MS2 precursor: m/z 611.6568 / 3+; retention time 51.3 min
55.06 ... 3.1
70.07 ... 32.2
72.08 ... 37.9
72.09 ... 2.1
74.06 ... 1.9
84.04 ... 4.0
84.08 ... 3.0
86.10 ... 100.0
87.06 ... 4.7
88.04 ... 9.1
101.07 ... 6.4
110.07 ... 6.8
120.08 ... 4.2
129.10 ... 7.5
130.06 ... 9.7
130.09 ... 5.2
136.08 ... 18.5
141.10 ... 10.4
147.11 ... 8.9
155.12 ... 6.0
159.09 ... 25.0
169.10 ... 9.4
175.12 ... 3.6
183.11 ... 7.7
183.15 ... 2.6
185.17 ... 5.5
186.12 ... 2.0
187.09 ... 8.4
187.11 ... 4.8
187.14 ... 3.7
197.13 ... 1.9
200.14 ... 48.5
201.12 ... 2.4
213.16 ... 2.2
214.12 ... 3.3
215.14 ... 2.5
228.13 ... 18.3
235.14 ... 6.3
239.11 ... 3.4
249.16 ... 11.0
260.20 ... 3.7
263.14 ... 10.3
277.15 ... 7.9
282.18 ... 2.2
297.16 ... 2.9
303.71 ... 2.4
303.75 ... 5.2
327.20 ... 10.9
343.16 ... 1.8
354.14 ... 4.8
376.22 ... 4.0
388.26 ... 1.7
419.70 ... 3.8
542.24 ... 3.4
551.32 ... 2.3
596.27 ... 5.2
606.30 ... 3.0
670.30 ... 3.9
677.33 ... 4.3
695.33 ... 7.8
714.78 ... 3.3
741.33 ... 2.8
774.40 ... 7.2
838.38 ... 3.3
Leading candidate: NLVYIVNVHDDYQIK [probable]
Mods: none | Theoretical neutral mass: 1831.9468 Da | Error: +0.9 ppm | Matched intensity: 63% | Residues whose order the peaks leave open: N1-L2, Y4-D11
Explained peaks:
| m/z | ion |
|---|---|
| 72.08 | Imm-V |
| 74.06 | y1 2+ |
| 84.04 | Imm-Q-NH3 |
| 84.08 | Imm-K-NH3 |
| 86.10 | Imm-L/I |
| 87.06 | a1 |
| 88.04 | Imm-D |
| 101.07 | Imm-Q |
| 110.07 | Imm-H |
| 129.10 | y1-H2O |
| 130.09 | y1-NH3 |
| 136.08 | Imm-Y |
| 147.11 | y1 |
| 185.17 | int(LV-CO) |
| 186.12 | int(VN-CO) |
| 200.14 | a2 |
| 213.16 | int(LV) |
| 214.12 | int(VN) |
| 228.13 | b2 |
| 235.14 | int(VY-CO) |
| 249.16 | int(YI-CO) |
| 260.20 | y2 |
| 263.14 | int(VY) |
| 277.15 | int(YI) |
| 327.20 | b3 |
| 376.22 | int(LVY) |
| 388.26 | y3 |
| 551.32 | y4 |

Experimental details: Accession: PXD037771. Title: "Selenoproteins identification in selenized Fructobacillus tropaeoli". Origin (species): Fructobacillus tropaeoli. Conditions of this sample: strain: CRL 2034; material: cell-free extract; medium: MRSf; time: 24 h growth; extract: size-exclusion chromatography selenium peak fraction, trypsin digest. The proteins had been digested by trypsin. Acquired on Q Exactive HF with HCD.